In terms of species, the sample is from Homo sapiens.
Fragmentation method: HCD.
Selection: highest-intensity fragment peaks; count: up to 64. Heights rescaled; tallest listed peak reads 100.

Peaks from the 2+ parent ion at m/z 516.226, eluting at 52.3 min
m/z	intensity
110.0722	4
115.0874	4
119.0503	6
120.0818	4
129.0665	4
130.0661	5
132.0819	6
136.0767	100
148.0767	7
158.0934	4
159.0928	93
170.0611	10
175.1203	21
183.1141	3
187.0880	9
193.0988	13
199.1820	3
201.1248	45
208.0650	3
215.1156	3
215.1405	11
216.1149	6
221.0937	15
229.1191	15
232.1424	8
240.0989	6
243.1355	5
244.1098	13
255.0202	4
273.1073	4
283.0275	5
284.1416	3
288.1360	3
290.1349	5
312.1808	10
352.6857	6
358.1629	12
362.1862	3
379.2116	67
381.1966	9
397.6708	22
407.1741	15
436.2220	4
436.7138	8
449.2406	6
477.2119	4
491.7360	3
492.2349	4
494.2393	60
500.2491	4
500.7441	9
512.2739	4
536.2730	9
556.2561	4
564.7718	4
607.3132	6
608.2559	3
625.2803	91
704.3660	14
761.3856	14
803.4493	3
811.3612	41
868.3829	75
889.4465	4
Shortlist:
- YGWMDFGR	99%
Elemental formula: C48H62N12O12S
Share of listed intensity explained: 68%
Taxon: Homo sapiens
Measured neutral mass: 1030.437 Da
Residues the ladder does not order: none
Peaks accounted for: y1 (175.12) | y2 (232.14) | y3 (379.21) | y4 (494.24) | y5 (625.28) | y6 (811.36) | y7 (868.38) | b2 (221.09) | b3 (407.17) | y1-17 (158.09) | y2-17 (215.12) | y3-17 (362.19) | y4-17 (477.21) | y5-17 (608.26) | y6-17^2+ (397.67) | a2 (193.10) | internal GW-28 (216.11) | internal GW (244.11) | immonium F (120.08) | immonium Y (136.08) | immonium W (159.09)
Likely also present: PWLEQQGPASHHR/3 at m/z 514.93, with b2 (284.14) | y2 (312.18) | y3 (449.24) | y4 (536.27) | y5 (607.31) | y6 (704.37) | y7 (761.39) | y8 (889.45)